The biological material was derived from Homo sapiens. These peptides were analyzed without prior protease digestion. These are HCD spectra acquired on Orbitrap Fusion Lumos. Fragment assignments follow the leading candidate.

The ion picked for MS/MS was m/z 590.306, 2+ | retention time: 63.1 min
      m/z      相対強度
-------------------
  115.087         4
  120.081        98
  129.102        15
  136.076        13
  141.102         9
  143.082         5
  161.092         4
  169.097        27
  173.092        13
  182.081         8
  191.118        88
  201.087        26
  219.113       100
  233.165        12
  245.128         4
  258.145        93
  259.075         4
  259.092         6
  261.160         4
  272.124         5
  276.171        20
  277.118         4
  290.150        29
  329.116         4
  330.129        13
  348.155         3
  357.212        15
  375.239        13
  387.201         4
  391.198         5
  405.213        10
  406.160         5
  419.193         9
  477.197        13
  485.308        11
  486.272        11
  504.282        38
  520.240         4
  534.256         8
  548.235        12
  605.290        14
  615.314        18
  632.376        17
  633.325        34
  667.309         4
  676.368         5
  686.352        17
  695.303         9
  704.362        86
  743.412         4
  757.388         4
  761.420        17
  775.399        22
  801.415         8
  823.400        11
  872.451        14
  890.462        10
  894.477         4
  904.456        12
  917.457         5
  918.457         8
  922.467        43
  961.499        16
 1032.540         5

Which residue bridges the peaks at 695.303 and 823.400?
The residue matching the gap of 128.097 is lysine (K), residue mass 128.095.

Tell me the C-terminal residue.
The residue is alanine (A).

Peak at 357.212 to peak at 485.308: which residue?
It works out to 128.096, which fits lysine (K) (residue mass 128.095).

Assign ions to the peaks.
161.092 (y2 +AA); 258.145 (y3 +P); 357.212 (y4 +V); 485.308 (y5 +K); 632.376 (y6 +F); 761.420 (y7 +E); 890.462 (y8 +E); 961.499 (y9 +A); 1032.540 (y10 +A); 219.113 (b2 +FA); 290.150 (b3 +A); 419.193 (b4 +E); 548.235 (b5 +E); 695.303 (b6 +F); 823.400 (b7 +K); 922.467 (b8 +V); 143.082 (y2-H2O); 743.412 (y7-H2O); 872.451 (y8-H2O); 904.456 (b8-H2O); 191.118 (a2); 391.198 (a4); 520.240 (a5); 667.309 (a6); 894.477 (a8); 141.102 (PA-CO internal); 169.097 (PA internal); 173.092 (AE-CO internal); 201.087 (AE internal); 259.092 (EE internal); 272.124 (AAE internal); 276.171 (FK internal); 277.118 (EF internal); 330.129 (AEE internal); 375.239 (FKV internal); 387.201 (EFK-H2O internal); 405.213 (EFK internal); 406.160 (EEF internal); 477.197 (AEEF internal); 504.282 (EFKV internal); 534.256 (EEFK internal); 120.081 (immonium F)

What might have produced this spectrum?
FAAEEFKVPAA (confident)

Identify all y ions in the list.
y2, y3, y4, y5, y6, y7, y8, y9 and y10.

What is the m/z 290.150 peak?
The ion at m/z 290.150 is b3, corresponding to the first 3 residues (FAA), charge 1+.

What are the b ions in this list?
b2, b3, b4, b5, b6, b7 and b8.

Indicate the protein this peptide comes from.
Ubiquitin-fold modifier 1 (UFM1, P61960), residues 35 to 45.